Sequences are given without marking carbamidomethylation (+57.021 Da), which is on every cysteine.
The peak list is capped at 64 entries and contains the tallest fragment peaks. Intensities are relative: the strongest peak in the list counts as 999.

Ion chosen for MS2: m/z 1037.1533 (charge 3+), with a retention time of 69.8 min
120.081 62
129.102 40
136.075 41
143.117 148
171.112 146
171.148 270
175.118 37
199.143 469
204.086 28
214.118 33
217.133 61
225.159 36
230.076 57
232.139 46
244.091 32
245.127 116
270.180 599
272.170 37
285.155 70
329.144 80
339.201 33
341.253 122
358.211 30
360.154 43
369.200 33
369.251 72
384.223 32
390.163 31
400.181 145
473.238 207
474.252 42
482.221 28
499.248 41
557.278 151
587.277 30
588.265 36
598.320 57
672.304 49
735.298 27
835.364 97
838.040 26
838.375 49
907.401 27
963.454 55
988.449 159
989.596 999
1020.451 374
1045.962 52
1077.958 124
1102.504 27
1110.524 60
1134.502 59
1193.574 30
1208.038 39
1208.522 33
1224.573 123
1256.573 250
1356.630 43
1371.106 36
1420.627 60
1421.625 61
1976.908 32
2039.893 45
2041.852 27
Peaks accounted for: 120.081: imm. F | 136.075: imm. Y | 143.117: int. VA-CO | 171.112: int. VA | 171.148: a2 | 175.118: y1 | 199.143: b2 | 214.118: int. VN | 217.133: int. PF-CO | 230.076: int. ND | 232.139: y2 | 245.127: int. PF | 270.180: b3 | 285.155: int. AVN | 329.144: int. VND | 341.253: a4 | 358.211: int. PFI | 360.154: int. DPF | 369.200: y3 | 369.251: b4 | 384.223: int. VAVN | 390.163: int. PEY | 400.181: int. AVND | 473.238: int. DPFI | 557.278: y5 | 598.320: b6 | 672.304: y6 | 835.364: y7 | 907.401: y14++ | 963.454: y8 | 988.449: y16-CH4SO++ | 1020.451: y16++ | 1045.962: y17-CH4SO++ | 1077.958: y17++ | 1102.504: y18-CH4SO++ | 1110.524: y9 | 1134.502: y18++ | 1208.038: y19++ | 1224.573: y20-CH4SO++ | 1256.573: y20++ | 1356.630: y11-CH4SO | 1420.627: y11 | 1421.625: y11 iso1 | 2039.893: y16
Matches:
1. VVAVNDPFIDPEYMVYM(ox)FKYDSTHGR - moderate, 70%
2. VVAVNDPFIDPEYM(ox)VYMFKYDSTHGR - very weak, 25%
These differ only in where the modification sits.
Organism: Homo sapiens; Observed mass: 3108.438 Da

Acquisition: Source species: Homo sapiens. Recorded for this sample: material: ejaculated spermatozoa. Digestion of the proteins employed trypsin. Fragmentation technique: HCD.